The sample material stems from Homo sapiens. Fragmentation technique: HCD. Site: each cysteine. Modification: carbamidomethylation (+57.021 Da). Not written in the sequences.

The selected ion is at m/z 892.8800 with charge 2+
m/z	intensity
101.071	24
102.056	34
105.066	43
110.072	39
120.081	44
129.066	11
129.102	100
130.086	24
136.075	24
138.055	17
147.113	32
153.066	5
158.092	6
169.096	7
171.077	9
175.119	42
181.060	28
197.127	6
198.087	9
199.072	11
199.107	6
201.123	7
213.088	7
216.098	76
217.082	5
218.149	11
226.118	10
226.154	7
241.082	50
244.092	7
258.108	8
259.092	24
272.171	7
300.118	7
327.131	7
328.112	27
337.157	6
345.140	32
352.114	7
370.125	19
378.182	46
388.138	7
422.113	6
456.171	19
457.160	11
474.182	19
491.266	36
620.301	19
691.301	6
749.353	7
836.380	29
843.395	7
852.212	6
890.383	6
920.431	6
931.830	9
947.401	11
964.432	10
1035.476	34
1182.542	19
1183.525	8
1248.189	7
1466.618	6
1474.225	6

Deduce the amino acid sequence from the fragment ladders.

The 2+ precursor ion, m/z 892.8800, has neutral mass 1783.745 Da.

y series read C-terminus first; origin at water plus a proton (19.018):
y1 147.113: +128.095 = K
y2 218.149: +71.036 = A
y3 378.182: +160.033 = C(+57.02)
y4 491.266: +113.084 = L/I
y5 620.301: +129.035 = E
y6 749.353: +129.052 = E
y7 836.380: +87.027 = S
y8 964.432: +128.052 = Q
y9 1035.476: +71.044 = A
y10 1182.542: +147.066 = F
Taking the last y ion from MH+ leaves 602.21 = a gap, left open

b ladder from the N-terminus, baseline proton = 1.007:
b2 216.098: +215.091 = a gap, perhaps N + T, or Q + S
b3 345.140: +129.042 = E
b4 474.182: +129.042 = E

From b 474.182, y 1182.542 and the neutral mass: 129.04 = E

Sequence with mass gaps: [215.091 Da]EEEFAQSEELCAK. Leu and Ile weigh the same, so both are written L.

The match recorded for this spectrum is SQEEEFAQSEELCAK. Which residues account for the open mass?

215.091 Da is SQ, whose residues add up to 215.091.
Calculated mass 1783.757 Da; observed 1783.745 Da.

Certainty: 90%
Annotated peaks: 147.11 -> y1, 218.15 -> y2, 378.18 -> y3, 491.27 -> y4, 620.30 -> y5, 749.35 -> y6, 836.38 -> y7, 964.43 -> y8, 1035.48 -> y9, 1182.54 -> y10, 216.10 -> b2, 345.14 -> b3, 474.18 -> b4, 129.10 -> y1-H2O, 130.09 -> y1-NH3, 201.12 -> y2-NH3, 198.09 -> b2-H2O, 199.07 -> b2-NH3, 327.13 -> b3-H2O, 328.11 -> b3-NH3, 456.17 -> b4-H2O, 457.16 -> b4-NH3, 217.08 -> int. SE, 241.08 -> int. EE-H2O, 258.11 -> int. QE, 259.09 -> int. EE, 101.07 -> Imm-Q, 102.06 -> Imm-E, 120.08 -> Imm-F